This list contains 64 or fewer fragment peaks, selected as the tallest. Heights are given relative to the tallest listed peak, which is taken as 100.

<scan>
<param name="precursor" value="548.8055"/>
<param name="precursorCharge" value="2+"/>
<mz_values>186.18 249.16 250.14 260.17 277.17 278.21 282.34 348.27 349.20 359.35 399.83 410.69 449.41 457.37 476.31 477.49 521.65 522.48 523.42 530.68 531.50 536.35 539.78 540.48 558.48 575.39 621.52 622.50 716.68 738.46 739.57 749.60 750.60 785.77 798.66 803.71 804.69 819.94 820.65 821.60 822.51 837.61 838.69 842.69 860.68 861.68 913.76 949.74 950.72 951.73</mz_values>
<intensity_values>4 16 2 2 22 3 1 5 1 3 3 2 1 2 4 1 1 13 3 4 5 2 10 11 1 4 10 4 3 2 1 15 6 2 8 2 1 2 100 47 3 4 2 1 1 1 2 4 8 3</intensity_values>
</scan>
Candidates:
1. FEAQVYVLK 99%
Molecular formula: C53H81N11O14
Precursor error: +0.0 ppm
Cleavages seen: 8 of 8
Measured neutral mass: 1095.596 Da
Order not fixed by the main ion series: none
Ions assigned: 249.16 = a2 | 277.17 = b2 | 348.27 = b3 | 359.35 = y3 | 476.31 = b4 | 477.49 = b4 iso1 | 522.48 = y4 | 523.42 = y4 iso1 | 539.78 = prec-18^2 | 575.39 = b5 | 621.52 = y5 | 622.50 = y5 iso1 | 738.46 = b6 | 739.57 = b6 iso1 | 749.60 = y6 | 750.60 = y6 iso1 | 820.65 = y7 | 821.60 = y7 iso1 | 837.61 = b7 | 838.69 = b7 iso1 | 949.74 = y8 | 950.72 = b8 | 951.73 = b8 iso1

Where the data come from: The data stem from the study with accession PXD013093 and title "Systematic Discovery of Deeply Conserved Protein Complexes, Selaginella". The sample was sourced from Selaginella moellendorffii. Experimental condition: run type: fraction series; material: green tissue; extract: native protein extract, size exclusion chromatography; fraction: SEC fraction 05. The protease here was trypsin. The mass spectrometer used for acquisition was Orbitrap Fusion Lumos. Fragment tolerance: 0.5 m/z.